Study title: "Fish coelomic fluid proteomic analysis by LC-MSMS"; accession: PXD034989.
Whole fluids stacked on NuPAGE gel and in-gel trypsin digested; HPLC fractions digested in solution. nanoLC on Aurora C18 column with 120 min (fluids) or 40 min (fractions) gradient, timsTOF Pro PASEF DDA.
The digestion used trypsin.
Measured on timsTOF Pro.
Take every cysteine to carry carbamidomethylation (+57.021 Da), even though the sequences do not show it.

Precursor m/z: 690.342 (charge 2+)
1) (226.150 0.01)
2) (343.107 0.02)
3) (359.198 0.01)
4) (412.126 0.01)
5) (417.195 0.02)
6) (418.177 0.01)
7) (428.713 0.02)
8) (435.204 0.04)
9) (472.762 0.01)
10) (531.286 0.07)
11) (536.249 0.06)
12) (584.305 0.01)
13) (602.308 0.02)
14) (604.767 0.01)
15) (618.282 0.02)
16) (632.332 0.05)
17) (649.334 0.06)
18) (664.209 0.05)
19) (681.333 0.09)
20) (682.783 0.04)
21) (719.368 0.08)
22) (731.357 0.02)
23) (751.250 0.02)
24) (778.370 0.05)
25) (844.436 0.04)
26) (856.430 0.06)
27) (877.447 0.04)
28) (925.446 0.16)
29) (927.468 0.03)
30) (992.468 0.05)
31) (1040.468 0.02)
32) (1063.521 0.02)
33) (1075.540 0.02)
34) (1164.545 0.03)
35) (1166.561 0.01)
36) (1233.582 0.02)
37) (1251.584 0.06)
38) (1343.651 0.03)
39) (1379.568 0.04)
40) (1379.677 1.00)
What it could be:
#1 KSTADVELTQCK [very high, 99%]
Theoretical neutral mass: 1378.6762 Da | Explained intensity: 67% | Bond coverage: 10 of 11 | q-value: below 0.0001 | Observed mass: 1378.669 Da | Order not fixed by the main ion series: Q10-C11
Peak identities: 1379.677: precursor | 681.333: precursor-H2O^2 | 649.334: y5 | 1251.584: y11 | 536.249: y4 | 992.468: y8 | 778.370: y6 | 844.436: b8 | 435.204: y3 | 877.447: y7 | 927.468: b9-H2O | 1164.545: y10 | 731.357: b7 | 1063.521: y9 | 1233.582: b11 | 602.308: b6 | 418.177: y3-NH3 | 584.305: b6-H2O